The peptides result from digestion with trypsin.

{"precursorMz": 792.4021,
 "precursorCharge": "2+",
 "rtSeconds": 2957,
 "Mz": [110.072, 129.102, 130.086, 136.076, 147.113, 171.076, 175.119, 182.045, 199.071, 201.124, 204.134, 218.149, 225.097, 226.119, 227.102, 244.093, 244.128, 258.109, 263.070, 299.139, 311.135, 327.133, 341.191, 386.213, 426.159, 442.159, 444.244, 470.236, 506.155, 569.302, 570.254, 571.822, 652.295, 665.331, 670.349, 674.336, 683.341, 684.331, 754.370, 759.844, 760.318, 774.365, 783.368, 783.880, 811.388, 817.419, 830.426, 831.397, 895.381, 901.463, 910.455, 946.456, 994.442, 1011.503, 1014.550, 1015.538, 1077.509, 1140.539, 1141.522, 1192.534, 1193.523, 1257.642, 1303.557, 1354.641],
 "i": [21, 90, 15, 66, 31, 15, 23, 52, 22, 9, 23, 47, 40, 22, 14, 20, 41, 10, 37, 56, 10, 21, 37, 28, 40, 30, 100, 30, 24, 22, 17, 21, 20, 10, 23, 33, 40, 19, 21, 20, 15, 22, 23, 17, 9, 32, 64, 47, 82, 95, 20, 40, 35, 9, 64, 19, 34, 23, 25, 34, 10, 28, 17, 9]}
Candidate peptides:
* YYDKLAGVTEPEAK (very strong)
PTMs: none
Precursor error: +1.1 ppm
Intensity explained: 48%
Bond coverage: 11 of 13
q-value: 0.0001
Fragment assignments: 147.11 [y1+] | 218.15 [y2+] | 444.24 [y4+] | 674.34 [y6+] | 830.43 [y8+] | 901.46 [y9+] | 1014.55 [y10+] | 571.82 [y11++] | 327.13 [b2+] | 442.16 [b3+] | 570.25 [b4+] | 683.34 [b5+] | 754.37 [b6+] | 811.39 [b7+] | 910.46 [b8+] | 1011.50 [b9+] | 1140.54 [b10+] | 129.10 [y1-H2O+] | 130.09 [y1-NH3+] | 201.12 [y2-NH3+] | 665.33 [b5-H2O+] | 299.14 [a2+] | 783.88 [p-NH3++] | 227.10 [internal-EP] | 244.13 [internal-DK] | 136.08 [immonium Y]